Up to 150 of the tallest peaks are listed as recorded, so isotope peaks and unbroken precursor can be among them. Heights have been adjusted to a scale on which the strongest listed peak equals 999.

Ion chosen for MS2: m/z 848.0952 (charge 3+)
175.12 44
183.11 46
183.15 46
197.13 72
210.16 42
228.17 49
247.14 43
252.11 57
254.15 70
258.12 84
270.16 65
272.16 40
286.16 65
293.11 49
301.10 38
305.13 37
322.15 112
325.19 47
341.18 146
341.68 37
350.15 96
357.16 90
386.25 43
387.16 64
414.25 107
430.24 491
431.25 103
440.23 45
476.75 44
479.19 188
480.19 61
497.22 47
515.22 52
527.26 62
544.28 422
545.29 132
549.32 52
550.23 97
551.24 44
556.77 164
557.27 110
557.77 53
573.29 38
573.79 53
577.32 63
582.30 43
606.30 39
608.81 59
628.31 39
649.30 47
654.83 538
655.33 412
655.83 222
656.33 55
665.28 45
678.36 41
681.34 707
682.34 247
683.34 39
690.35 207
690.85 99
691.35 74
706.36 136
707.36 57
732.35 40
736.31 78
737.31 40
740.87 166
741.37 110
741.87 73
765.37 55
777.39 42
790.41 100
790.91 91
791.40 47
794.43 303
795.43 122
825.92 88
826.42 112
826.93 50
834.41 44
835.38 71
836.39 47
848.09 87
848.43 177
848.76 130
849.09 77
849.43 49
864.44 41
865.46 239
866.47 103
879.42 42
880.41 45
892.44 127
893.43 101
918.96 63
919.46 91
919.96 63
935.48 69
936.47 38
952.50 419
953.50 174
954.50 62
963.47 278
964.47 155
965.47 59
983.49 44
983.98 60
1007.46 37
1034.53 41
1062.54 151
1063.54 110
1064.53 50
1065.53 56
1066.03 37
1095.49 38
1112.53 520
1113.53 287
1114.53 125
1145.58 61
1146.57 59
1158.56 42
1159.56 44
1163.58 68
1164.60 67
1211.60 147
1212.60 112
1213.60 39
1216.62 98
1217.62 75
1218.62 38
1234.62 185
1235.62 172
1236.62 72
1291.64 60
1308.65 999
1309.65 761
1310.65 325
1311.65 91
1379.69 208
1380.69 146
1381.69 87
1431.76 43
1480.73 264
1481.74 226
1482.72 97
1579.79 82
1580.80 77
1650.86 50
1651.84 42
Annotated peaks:
175.12 → y1
197.13 → int PV
210.16 → b2-18
228.17 → b2
252.11 → int HN
254.15 → int AVT-18
258.12 → int WA
272.16 → int AVT
286.16 → int VW
293.11 → int YE
322.15 → int WY-28
341.18 → y6^2
341.68 → y6^2 M+1
350.15 → int WY
357.16 → int PVC(+57.02)
386.25 → a3
387.16 → int EWA
414.25 → b3
430.24 → y4
431.25 → y4 M+1
476.75 → y9^2
479.19 → int WYE
480.19 → int WYE M+1
515.22 → int PVC(+57.02)SA
527.26 → y5-17
544.28 → y5
545.29 → y5 M+1
549.32 → a4
550.23 → int YEWA
551.24 → int YEWA M+1
556.77 → y10^2
557.27 → y10^2 M+1
557.77 → y10^2 M+2
573.29 → b9-18^2
573.79 → b9-18^2 M+1
577.32 → b4
582.30 → b9^2
606.30 → y11^2
608.81 → b10-18^2
628.31 → int PVC(+57.02)SAI
654.83 → y12^2
655.33 → y12^2 M+1
655.83 → y12^2 M+2
656.33 → y12^2 M+3
665.28 → int WYEW
678.36 → a5
681.34 → y6
682.34 → y6 M+1
683.34 → y6 M+2
690.35 → y13^2
690.85 → y13^2 M+1
691.35 → y13^2 M+2
706.36 → b5
707.36 → b5 M+1
732.35 → y14-17^2
740.87 → y14^2
741.37 → y14^2 M+1
777.39 → y7-17
790.41 → y15^2
790.91 → y15^2 M+1
794.43 → y7
795.43 → y7 M+1
825.92 → y16^2
826.42 → y16^2 M+1
848.09 → parent^3
848.43 → parent^3 M+1
848.76 → parent^3 M+2
849.09 → parent^3 M+3
864.44 → a6
865.46 → y8
866.47 → y8 M+1
892.44 → b6
893.43 → b6 M+1
918.96 → y17^2
919.46 → y17^2 M+1
919.96 → y17^2 M+2
935.48 → a7
952.50 → y9
953.50 → y9 M+1
954.50 → y9 M+2
963.47 → b7
964.47 → b7 M+1
965.47 → b7 M+2
983.49 → y18^2
983.98 → y18^2 M+1
1062.54 → b8
1063.54 → b8 M+1
1064.53 → b8 M+2
1095.49 → y10-17
1112.53 → y10
1113.53 → y10 M+1
1114.53 → y10 M+2
1145.58 → b9-18
1146.57 → b9-18 M+1
1163.58 → b9
1211.60 → y11
1212.60 → y11 M+1
1213.60 → y11 M+2
1216.62 → b10-18
1217.62 → b10-18 M+1
1218.62 → b10-18 M+2
1234.62 → b10
1235.62 → b10 M+1
1236.62 → b10 M+2
1308.65 → y12
1309.65 → y12 M+1
1310.65 → y12 M+2
1311.65 → y12 M+3
1379.69 → y13
1380.69 → y13 M+1
1381.69 → y13 M+2
1480.73 → y14
1481.74 → y14 M+1
1579.79 → y15
1580.80 → y15 M+1
Sequence: KVWYEWAVTAPVC(+57.02)SAIHNPTGR (confident)
Mods: carbamidomethylation on C13
Monoisotopic mass: 2541.2587 Da
Precursor error: +2.0 ppm
Bonds covered: 18 of 21
From protein: Protein arginine N-methyltransferase 5 (PRMT5, O14744)
Residues: 610-631

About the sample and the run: Taxonomy: Homo sapiens. Conditions of this sample: strain: HEK293T; material: cells; treatment: paclitaxel (mitotic arrest); time: mitosis; medium: DMEM with 10% fetal bovine serum; extract: anti-FLAG immunoprecipitation, in-gel digest. Digested with trypsin. The mass spectrometer used was Q Exactive HF, with HCD as the fragmentation method.